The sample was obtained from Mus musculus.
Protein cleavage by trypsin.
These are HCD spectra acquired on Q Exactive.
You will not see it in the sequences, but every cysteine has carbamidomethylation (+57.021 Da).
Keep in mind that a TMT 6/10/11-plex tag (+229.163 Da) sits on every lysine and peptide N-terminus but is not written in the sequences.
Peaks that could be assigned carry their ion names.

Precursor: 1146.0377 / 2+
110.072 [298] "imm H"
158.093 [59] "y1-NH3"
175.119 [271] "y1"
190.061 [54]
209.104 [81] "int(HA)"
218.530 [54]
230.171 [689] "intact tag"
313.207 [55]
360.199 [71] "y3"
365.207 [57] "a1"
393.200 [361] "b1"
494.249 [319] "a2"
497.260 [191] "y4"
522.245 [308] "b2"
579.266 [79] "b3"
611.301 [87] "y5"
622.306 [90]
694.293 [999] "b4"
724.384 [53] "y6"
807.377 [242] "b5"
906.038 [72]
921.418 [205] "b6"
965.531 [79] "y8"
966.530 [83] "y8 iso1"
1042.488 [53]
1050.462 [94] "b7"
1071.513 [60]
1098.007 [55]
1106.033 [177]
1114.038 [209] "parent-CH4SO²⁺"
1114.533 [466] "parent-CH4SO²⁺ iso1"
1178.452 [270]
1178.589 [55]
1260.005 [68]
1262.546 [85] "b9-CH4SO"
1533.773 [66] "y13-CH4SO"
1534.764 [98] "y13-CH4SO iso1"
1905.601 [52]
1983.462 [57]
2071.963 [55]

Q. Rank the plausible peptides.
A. M[Dioxidation]EGDLNEM[Oxidation]EIQLNHANR, 0.90

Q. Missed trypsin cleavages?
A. No missed sites.

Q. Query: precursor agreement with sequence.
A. m/z calculated: 1146.0333. Resulting error: +3.8 ppm.

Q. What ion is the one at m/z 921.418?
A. m/z: 921.418 | Ion: b6 | Description: the first 6 residues (MEGDLN), charge 1+

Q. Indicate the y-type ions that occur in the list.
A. y1, y3, y4, y5, y6 and y8.